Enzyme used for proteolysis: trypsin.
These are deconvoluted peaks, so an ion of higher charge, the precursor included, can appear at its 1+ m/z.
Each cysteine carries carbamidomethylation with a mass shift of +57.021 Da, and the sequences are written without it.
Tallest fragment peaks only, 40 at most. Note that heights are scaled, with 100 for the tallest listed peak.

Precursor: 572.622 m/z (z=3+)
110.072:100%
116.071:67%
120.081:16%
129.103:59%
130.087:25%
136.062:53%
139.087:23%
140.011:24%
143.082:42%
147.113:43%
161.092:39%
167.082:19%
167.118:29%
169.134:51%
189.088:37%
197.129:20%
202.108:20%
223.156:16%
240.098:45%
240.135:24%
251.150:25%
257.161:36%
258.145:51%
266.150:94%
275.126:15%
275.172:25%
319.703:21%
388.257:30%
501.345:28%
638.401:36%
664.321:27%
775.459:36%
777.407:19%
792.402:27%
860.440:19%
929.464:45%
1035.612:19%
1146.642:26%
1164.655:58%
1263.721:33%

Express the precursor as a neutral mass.
1714.844 Da, from (m/z − 1.00728) × 3.

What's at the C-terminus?
K (lysine).

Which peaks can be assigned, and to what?
147.113 -> y1 | 275.172 -> y2 | 388.257 -> y3 | 501.345 -> y4 | 638.401 -> y5 | 319.703 -> y5 2+ | 775.459 -> y6 | 1035.612 -> y8 | 1164.655 -> y9 | 1263.721 -> y10 | 189.088 -> b2 | 129.103 -> y1-H2O | 130.087 -> y1-NH3 | 257.161 -> y2-H2O | 258.145 -> y2-NH3 | 1146.642 -> y9-H2O | 161.092 -> a2 | 169.134 -> int PV-CO | 197.129 -> int PV | 223.156 -> int LH-CO | 251.150 -> int LH | 275.126 -> int HH | 110.072 -> H immonium | 120.081 -> F immonium

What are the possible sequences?
STS[Phospho]PVEFLHHIIQK (0.95)

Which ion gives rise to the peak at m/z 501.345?
That's y4 at m/z 501.345, in other words the last 4 residues (IIQK), charge 1+.

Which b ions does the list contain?
b2.

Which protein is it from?
Eukaryotic translation initiation factor 4E transporter-like (A0A913X204), residues 523 to 536.

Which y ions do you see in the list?
y1, y2, y3, y4, y5, y6, y8, y9 and y10.